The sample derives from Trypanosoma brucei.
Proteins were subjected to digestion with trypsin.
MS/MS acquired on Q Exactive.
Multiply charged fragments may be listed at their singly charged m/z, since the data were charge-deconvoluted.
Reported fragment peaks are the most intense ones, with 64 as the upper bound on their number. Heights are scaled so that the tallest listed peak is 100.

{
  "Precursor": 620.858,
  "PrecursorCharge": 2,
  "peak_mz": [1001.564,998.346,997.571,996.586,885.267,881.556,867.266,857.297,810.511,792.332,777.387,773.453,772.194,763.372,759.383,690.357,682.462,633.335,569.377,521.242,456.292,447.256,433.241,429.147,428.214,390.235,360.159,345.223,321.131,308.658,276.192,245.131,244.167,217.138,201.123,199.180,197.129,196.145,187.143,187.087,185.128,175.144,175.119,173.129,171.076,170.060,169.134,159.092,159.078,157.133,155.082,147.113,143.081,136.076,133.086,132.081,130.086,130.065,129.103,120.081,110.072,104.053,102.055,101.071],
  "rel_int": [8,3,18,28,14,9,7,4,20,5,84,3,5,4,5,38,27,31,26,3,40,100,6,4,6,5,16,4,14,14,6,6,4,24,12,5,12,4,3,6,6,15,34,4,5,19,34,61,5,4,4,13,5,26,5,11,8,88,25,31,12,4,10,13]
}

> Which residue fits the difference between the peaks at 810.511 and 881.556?
A residue mass of 71.037, that of alanine (A), matches the observed gap of 71.045.

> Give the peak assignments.
175.119 = y1 +R | 456.292 = y4 +PIA | 569.377 = y5 +I | 682.462 = y6 +I | 810.511 = y7 +Q | 881.556 = y8 +A | 996.586 = y9 +D | 245.131 = b2 +LM | 360.159 = b3 +D | 217.138 = a2 | 428.214 = int DAQI | 101.071 = imm Q | 104.053 = imm M

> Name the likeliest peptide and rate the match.
LMDAQIIPIAR
Estimated confidence: 0.99
Other candidates: none in contention